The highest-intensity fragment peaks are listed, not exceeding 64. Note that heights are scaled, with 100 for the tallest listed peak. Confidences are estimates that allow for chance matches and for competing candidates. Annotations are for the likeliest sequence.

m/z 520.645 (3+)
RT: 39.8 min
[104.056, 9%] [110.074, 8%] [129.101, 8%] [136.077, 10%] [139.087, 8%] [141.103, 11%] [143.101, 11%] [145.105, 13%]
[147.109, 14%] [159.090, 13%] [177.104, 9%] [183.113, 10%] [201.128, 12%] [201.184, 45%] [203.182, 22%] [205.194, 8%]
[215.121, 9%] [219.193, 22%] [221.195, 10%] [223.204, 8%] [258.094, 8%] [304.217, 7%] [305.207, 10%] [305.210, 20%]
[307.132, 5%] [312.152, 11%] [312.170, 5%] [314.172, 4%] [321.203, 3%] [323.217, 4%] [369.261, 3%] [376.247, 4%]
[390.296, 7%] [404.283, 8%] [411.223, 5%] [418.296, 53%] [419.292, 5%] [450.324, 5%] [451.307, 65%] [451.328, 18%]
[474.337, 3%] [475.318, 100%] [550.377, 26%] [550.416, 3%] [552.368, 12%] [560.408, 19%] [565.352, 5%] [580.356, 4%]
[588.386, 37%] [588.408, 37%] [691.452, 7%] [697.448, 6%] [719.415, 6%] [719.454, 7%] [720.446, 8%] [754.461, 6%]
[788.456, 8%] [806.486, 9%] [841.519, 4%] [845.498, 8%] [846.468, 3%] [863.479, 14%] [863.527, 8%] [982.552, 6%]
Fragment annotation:
m/z 550.377: y2
m/z 697.448: y3
m/z 841.519: y5
m/z 418.296: b1
m/z 475.318: b2
m/z 588.408: b3
m/z 719.454: b4
m/z 806.486: b5
m/z 863.479: b6
m/z 788.456: b5-H2O
m/z 845.498: b6-H2O
m/z 390.296: a1
m/z 560.408: a3
m/z 691.452: a4
m/z 305.210: whole tag
Sequence: [+304.2054]-LGLMSGFVK[+304.2054]
Match probability: 99%
Modifications: an iTRAQ 8-plex tag on the N-terminus and an iTRAQ 8-plex tag on K9; Calculated mass: 1558.9366 Da; Share of listed intensity explained: 38%; Order not fixed by the main ion series: V8-K9

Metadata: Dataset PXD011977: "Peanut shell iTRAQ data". Source organism: Arachis hypogaea. Sample conditions: run type: fraction series; material: shell; extract: high-pH reversed-phase peptide fraction; itraq channels: mixed treatment conditions. The protease used was trypsin. Measurements were performed with TripleTOF 5600 as the instrument.